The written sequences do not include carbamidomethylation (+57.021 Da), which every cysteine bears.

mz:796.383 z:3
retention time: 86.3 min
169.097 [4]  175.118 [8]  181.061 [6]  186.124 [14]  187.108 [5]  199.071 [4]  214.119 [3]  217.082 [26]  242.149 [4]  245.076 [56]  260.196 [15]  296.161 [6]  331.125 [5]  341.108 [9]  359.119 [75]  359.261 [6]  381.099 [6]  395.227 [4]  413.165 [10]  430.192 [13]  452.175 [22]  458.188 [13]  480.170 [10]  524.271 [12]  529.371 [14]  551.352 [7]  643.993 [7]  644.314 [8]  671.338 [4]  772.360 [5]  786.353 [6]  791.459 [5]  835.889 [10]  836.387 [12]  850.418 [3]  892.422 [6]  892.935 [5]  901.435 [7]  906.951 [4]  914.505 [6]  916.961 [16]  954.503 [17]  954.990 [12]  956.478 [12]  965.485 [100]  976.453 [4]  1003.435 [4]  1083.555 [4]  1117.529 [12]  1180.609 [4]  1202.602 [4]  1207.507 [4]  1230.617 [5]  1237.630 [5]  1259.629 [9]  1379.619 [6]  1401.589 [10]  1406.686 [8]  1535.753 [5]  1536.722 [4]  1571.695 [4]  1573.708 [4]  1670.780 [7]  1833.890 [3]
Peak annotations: 186.124 internal NV-CO; 214.119 internal NV; 217.082 a2; 245.076 b2; 260.196 y2; 296.161 internal PPT; 331.125 a3; 341.108 b3-H2O; 359.119 b3; 359.261 y3; 395.227 internal VPPT; 430.192 a4; 458.188 b4; 529.371 y5; 791.459 y7; 916.961 y16²⁺; 956.478 y17-H2O²⁺; 965.485 y17²⁺; 1003.435 b9; 1083.555 y9; 1180.609 y10; 1207.507 b11; 1237.630 y11; 1535.753 y13
Match: DENVPPTVEFGPEYFDGLVIK plus a sodium ion in place of a proton (+21.982 Da), site not determined
Probability: 0.90
Source protein: Titin (Ttn, A2ASS6) | Position in protein: 29740-29760 | Taxon: Mus musculus | Precursor neutral mass: 2386.127 Da

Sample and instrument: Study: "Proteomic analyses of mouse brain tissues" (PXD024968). Species sampled: Mus musculus. Protease used: trypsin. The fragmentation method was HCD, and the measurements were made on Q Exactive HF.